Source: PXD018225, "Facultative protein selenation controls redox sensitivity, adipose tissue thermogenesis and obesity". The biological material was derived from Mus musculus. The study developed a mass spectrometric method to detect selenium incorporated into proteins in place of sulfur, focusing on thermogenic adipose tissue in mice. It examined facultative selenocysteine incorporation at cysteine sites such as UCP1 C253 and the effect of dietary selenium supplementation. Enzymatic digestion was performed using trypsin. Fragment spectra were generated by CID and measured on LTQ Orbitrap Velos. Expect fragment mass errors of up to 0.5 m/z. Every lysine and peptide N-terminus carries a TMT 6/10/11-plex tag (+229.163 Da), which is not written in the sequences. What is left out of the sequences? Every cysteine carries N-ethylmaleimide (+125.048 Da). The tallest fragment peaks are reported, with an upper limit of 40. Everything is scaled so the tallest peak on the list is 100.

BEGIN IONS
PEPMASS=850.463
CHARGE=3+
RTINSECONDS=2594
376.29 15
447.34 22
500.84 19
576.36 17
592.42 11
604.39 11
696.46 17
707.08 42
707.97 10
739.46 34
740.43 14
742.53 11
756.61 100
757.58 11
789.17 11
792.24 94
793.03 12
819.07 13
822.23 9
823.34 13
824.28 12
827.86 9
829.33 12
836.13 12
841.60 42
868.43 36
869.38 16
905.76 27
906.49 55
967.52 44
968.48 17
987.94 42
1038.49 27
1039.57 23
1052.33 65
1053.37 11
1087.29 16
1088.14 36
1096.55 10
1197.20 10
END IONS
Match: VHPNSVHICAVAVEYEAK, probability 99%
Modifications: only the fixed ones
Chemical formula: C109[13C]8H183N27[15N]2O32S
Matched intensity: 65%
Bond coverage: 9 of 17
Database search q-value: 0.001
From protein: NADPH--cytochrome P450 reductase (Por, P37040)
Taxon: Mus musculus
Order taken from the database: V1-H7, I8-A10
Peak labels: 376.29 (y1); 447.34 (y2); 500.84 (b7++); 576.36 (y3); 707.08 (b10++); 739.46 (y4); 740.43 (y4 isotope); 756.61 (b11++); 792.24 (b12++); 841.60 (b13++); 868.43 (y5); 869.38 (y5 isotope); 967.52 (y6); 968.48 (y6 isotope); 987.94 (b15++); 1038.49 (y7); 1052.33 (b16++); 1096.55 (b8-NH3)